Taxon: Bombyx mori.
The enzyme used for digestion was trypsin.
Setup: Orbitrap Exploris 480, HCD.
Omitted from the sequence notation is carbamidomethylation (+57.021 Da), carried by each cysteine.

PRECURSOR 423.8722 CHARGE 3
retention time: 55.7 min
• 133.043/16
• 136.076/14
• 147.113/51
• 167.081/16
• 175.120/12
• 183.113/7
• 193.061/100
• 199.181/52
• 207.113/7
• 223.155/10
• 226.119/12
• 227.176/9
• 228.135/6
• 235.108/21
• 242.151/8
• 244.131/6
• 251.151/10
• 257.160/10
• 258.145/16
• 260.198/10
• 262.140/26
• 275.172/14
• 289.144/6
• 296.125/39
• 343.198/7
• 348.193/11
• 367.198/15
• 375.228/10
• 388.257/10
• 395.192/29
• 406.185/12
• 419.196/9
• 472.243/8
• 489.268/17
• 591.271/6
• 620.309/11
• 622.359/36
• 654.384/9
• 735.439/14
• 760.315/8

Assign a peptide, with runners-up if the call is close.
VKDFCMNLDK
P(correct): 0.99
Lower-ranked matches: n/a

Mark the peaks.
147.11 is y1, 262.14 is y2, 489.27 is y4, 133.04 is immonium C(cam), 620.31 is y5, 375.23 is y3, 472.24 is y4-NH3, 343.20 is b3, 244.13 is y2-H2O

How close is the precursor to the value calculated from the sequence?
Theory gives m/z 423.8704; the error is then +4.3 ppm.